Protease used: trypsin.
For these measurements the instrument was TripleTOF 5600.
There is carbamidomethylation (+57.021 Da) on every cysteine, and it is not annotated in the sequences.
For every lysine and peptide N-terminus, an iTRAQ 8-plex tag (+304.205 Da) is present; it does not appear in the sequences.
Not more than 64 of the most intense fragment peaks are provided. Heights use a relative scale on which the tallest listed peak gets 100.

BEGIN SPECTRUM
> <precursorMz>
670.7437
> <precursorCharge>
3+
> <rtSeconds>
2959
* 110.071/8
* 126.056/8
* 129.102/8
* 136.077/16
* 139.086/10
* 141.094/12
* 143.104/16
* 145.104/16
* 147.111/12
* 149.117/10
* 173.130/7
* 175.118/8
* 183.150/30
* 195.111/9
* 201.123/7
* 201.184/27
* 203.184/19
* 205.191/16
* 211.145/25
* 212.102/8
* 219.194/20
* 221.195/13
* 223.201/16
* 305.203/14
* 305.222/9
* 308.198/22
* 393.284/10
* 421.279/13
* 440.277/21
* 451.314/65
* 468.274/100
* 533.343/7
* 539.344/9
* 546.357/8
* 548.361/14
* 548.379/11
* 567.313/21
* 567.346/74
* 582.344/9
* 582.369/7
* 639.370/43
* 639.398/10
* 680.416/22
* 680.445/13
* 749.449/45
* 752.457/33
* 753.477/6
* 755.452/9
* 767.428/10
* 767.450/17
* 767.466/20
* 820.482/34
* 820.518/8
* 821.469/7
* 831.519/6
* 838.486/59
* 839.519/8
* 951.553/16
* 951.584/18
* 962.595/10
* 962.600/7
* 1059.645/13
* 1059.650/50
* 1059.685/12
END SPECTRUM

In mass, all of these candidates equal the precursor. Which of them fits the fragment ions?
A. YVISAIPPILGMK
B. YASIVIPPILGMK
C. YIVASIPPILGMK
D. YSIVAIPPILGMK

A

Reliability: very strong
Marked peaks: 136.08 = immonium Y, 173.13 = int. IS-CO, 183.15 = int. IP-CO, 195.11 = int. PP, 201.12 = int. IS, 211.15 = int. IP, 308.20 = int. IPP, 421.28 = int. IPPI, 440.28 = a_1, 451.31 = y_1, 468.27 = b_1, 539.34 = a_2, 567.35 = b_2, 582.37 = y_2, 639.37 = y_3, 680.42 = b_3, 749.45 = b_4-H2O, 752.46 = y_4, 767.47 = b_4, 820.48 = b_5-H2O, 838.49 = b_5, 951.58 = b_6, 962.60 = y_6, 1059.65 = y_7